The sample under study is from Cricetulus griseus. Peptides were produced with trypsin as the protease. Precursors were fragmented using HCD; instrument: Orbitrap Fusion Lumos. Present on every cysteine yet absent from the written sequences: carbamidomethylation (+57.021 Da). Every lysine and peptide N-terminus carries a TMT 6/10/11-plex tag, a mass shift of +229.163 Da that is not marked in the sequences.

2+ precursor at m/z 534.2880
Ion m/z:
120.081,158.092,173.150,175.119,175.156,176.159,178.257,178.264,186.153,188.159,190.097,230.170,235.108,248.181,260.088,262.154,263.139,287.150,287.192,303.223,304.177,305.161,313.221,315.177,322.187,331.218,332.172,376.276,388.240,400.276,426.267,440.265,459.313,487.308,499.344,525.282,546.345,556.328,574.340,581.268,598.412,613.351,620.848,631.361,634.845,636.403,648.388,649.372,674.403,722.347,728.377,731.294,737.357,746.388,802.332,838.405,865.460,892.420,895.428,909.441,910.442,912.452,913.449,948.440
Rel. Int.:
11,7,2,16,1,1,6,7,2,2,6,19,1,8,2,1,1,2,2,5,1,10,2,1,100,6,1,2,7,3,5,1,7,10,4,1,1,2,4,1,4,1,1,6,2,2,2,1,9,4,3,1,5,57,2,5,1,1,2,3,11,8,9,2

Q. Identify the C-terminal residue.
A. Arginine, symbol R.

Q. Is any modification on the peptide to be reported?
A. No reportable modification.

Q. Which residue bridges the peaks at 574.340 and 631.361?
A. The gap amounts to 57.021; the matching residue is glycine (G) at residue mass 57.021.

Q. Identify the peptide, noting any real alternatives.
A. TGVSGDFR, 99%

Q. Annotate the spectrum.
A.
mz,ion
175.119,y1+
322.187,y2+
581.268,y5+
737.357,y7+
331.218,b1+
388.240,b2+
487.308,b3+
574.340,b4+
631.361,b5+
746.388,b6+
158.092,y1-NH3+
304.177,y2-H2O+
305.161,y2-NH3+
556.328,b4-H2O+
613.351,b5-H2O+
728.377,b6-H2O+
303.223,a1+
459.313,a3+
546.345,a4+
525.282,p-H2O++
260.088,int. SGD
120.081,immonium F
230.170,tag ion

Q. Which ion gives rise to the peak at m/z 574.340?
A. At m/z 574.340 the ion is b4+, which denotes the first 4 residues (TGVS), charge 1+.